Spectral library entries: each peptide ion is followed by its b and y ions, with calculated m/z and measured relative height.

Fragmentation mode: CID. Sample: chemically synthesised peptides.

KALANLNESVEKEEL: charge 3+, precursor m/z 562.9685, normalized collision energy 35
261.1445 2 y2
313.2234 3 b3
363.2189 4 b7^2
373.7002 8 y6^2
384.2605 5 b4
390.1871 2 y3
417.2162 9 y7^2
427.7402 24 b8^2
471.2562 23 b9^2
481.7375 7 y8^2
498.3035 13 b5
518.2820 13 y4
520.7904 27 b10^2
538.7590 4 y9^2
585.3117 12 b11^2
595.3010 3 y10^2
611.3875 8 b6
647.3246 78 y5
649.3591 11 b12^2
652.3224 2 y11^2
687.8410 1 y12^2
713.8804 26 b13^2
725.4304 7 b7
746.3931 21 y6
778.4017 100 b14^2
833.4251 16 y7
854.4730 9 b8
941.5051 6 b9
962.4677 3 y8
1040.5735 2 b10
1169.6161 1 b11

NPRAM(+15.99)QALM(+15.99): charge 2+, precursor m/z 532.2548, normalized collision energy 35
166.0532 30 y1
279.1373 28 y2
350.1744 15 y3
357.6712 1 b6^2
368.2041 7 b3
393.1898 14 b7^2
426.7069 1 y7^2
439.2412 8 b4
449.7318 34 b8^2
475.2333 12 y8^2
478.2330 13 y4
586.2766 15 b5
625.2684 5 y5
696.3055 7 y6
714.3351 21 b6
785.3723 41 b7
852.4066 2 y7
898.4564 100 b8

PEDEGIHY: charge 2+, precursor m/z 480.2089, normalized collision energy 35
182.0812 44 y1
227.1026 22 b2
309.6477 2 y5^2
319.1401 25 y2
342.1296 22 b3
367.1612 4 y6^2
389.6719 100 b7^2
432.2242 1 y3
471.1722 89 b4
489.2456 10 y4
528.1936 2 b5
618.2882 10 y5
641.2777 20 b6
733.3151 61 y6
778.3366 43 b7
862.3577 16 y7

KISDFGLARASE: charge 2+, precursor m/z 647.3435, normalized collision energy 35
242.1863 5 b2
329.2183 2 b3
381.2133 1 b7^2
444.2453 42 b4
462.2307 9 y4
494.7823 10 b9^2
530.3009 6 b10^2
533.2678 18 y5
573.8170 15 b11^2
583.2960 12 y11^2
591.3137 9 b5
703.3734 45 y7
761.4192 8 b7
832.4564 6 b8
850.4418 99 y8
965.4687 15 y9
988.5574 2 b9
1052.5007 100 y10
1165.5848 37 y11

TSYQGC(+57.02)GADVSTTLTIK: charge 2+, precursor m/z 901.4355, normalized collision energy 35
352.1503 2 b3
361.2445 19 y3
474.3286 13 y4
480.2089 9 b4
489.2793 2 y9^2
537.2303 3 b5
553.3086 2 y11^2
575.3763 16 y5
633.3239 2 y12^2
661.8347 7 y13^2
676.4240 18 y6
697.2610 7 b6
725.8640 32 y14^2
754.2825 3 b7
763.4560 84 y7
807.3956 75 y15^2
825.3196 14 b8
850.9116 3 y16^2
862.5244 34 y8
940.3465 19 b9
977.5513 65 y9
1039.4149 23 b10
1048.5885 16 y10
1105.6100 79 y11
1126.4470 7 b11
1227.4946 4 b12
1265.6406 33 y12
1322.6620 100 y13
1328.5424 3 b13
1441.6263 8 b14
1450.7206 8 y14
1542.6741 7 b15
1655.7582 5 b16

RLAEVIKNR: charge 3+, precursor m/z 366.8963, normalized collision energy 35
171.1184 14 b3^2
175.1190 23 y1
209.1321 9 y3^2
265.6741 30 y4^2
270.1924 5 b2
289.1619 41 y2
315.2083 45 y5^2
341.2296 18 b3
341.7159 5 b6^2
379.7296 2 y6^2
415.2481 7 y7^2
417.2568 100 y3
462.7849 20 b8^2
470.2722 82 b4
471.7902 34 y8^2
530.3409 34 y4
569.3406 61 b5
629.4093 2 y5
682.4246 14 b6

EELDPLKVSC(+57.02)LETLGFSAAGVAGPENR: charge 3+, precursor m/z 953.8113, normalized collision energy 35
289.1619 3 y2
515.2573 24 y4
572.2787 91 y5
643.3158 34 y6
697.3403 1 b6
742.3842 9 y7
799.4057 27 y8
814.4160 2 b14^2
842.9268 1 b15^2
844.9338 2 y17^2
870.4428 14 y9
916.4609 3 b16^2
924.5037 3 b8
941.4799 10 y10
995.4955 3 b18^2
1017.9993 2 y20^2
1028.5120 7 y11
1031.0140 22 b19^2
1059.5248 8 b20^2
1082.0468 2 y21^2
1109.0590 39 b21^2
1138.5889 2 y22^2
1144.5776 100 b22^2
1173.0883 35 b23^2
1175.5803 3 y12
1232.6018 4 y13
1286.1360 2 b25^2
1343.1575 3 b26^2
1413.6930 1 b12
1627.8247 3 b14

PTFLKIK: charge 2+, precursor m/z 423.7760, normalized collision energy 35
147.1128 4 y1
199.1077 30 b2
260.1969 7 y2
324.7258 1 y5^2
346.1761 7 b3
350.7232 1 b6^2
375.2496 4 y6^2
388.2918 9 y3
459.2602 8 b4
501.3759 20 y4
587.3552 10 b5
648.4443 100 y5
700.4392 16 b6
749.4920 40 y6

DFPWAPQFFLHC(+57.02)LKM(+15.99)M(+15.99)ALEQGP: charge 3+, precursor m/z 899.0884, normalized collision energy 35
617.2719 16 b5
773.8505 26 b12^2
842.3832 6 b7
853.9068 3 y14^2
1039.9967 100 y17^2
1041.4753 42 b16^2
1075.5153 35 y18^2
1076.9939 16 b17^2
1133.5359 13 b18^2
1168.5548 23 y19^2
1198.0573 16 b19^2
1217.0813 45 y20^2
1262.0865 26 b20^2
1290.5973 16 b21^2

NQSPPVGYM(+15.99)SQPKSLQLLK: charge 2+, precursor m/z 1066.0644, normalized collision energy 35
373.2809 2 y3
501.3395 1 y4
614.4236 2 y5
623.3148 2 b6
680.3362 2 b7
701.4556 5 y6
815.8983 5 b15^2
829.5505 1 y7
843.3995 2 b8
852.9713 2 y15^2
901.4977 100 y16^2
926.6033 18 y8
936.4697 6 b17^2
945.0137 31 y17^2
990.4349 2 b9
993.0117 3 b18^2
1009.0430 1 y18^2
1141.6940 6 y10
1205.5255 5 b11
1288.7294 3 y11
1430.6732 2 b13
1451.7926 2 y12
1508.8141 10 y13
1630.7894 2 b15
1704.9353 2 y15
1801.9880 3 y16

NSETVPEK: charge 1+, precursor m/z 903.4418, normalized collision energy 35
331.1248 2 b3
373.2082 100 y3
432.1725 4 b4
472.2766 7 y4
531.2409 4 b5
573.3243 13 y5
628.2937 3 b6
702.3668 10 y6
757.3363 3 b7
789.3989 8 y7

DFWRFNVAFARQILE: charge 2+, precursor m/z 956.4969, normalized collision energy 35
605.2831 2 b4
654.3589 2 y11^2
658.3882 3 y5
705.8569 5 b11^2
729.4254 4 y6
732.4095 2 y12^2
752.3515 2 b5
769.8862 4 b12^2
825.4492 12 y13^2
826.4282 6 b13^2
866.3944 4 b6
876.4938 4 y7
882.9703 19 b14^2
898.9834 100 y14^2
947.5309 17 y8
965.4628 2 b7
1036.4999 4 b8
1046.5994 3 y9
1160.6422 4 y10
1183.5684 3 b9
1254.6055 4 b10
1307.7107 6 y11
1538.7651 1 b12